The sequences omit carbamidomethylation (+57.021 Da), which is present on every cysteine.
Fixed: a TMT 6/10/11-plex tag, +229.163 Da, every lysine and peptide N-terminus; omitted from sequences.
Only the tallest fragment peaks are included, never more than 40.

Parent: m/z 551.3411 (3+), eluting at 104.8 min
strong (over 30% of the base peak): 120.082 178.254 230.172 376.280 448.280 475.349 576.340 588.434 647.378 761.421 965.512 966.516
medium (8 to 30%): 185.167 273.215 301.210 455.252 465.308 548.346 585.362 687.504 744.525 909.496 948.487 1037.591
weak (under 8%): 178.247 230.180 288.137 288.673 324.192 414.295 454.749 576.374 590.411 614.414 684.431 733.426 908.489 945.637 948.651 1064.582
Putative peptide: AFQANFGVLVK
Chance of being right: 0.99
Runners-up: none in contention
Modified residues: only the fixed ones
Molecular formula: C73[13C]8H128N16[15N]2O18
Precursor mass error: +9.2 ppm
Explained intensity: 75%
Bonds covered: 10 of 10
From protein: Probable glycine dehydrogenase (decarboxylating) subunit 2 (gcvPB, B8FT30)
Position in protein: 326-336
Taxon: Desulfitobacterium hafniense
Observed mass: 1651.001 Da
Residues the ladder does not order: none
Ion assignments: 120.082 [immonium F], 230.172 [tag ion], 273.215 [a1], 301.210 [b1], 376.280 [y1], 448.280 [b2], 475.349 [y2], 548.346 [a3], 576.340 [b3], 588.434 [y3], 647.378 [b4], 687.504 [y4], 733.426 [a5], 744.525 [y5], 761.421 [b5], 908.489 [b6], 948.487 [b7-NH3], 965.512 [b7], 966.516 [b7 13C], 1064.582 [b8]

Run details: Taxon: Desulfitobacterium hafniense DCB-2. Recorded for this sample: strain: DCB-2; material: cells; extract: OFF-Gel peptide fraction; fraction: 12. Peptides were generated by digestion with trypsin. These are HCD spectra acquired on Orbitrap Fusion Lumos.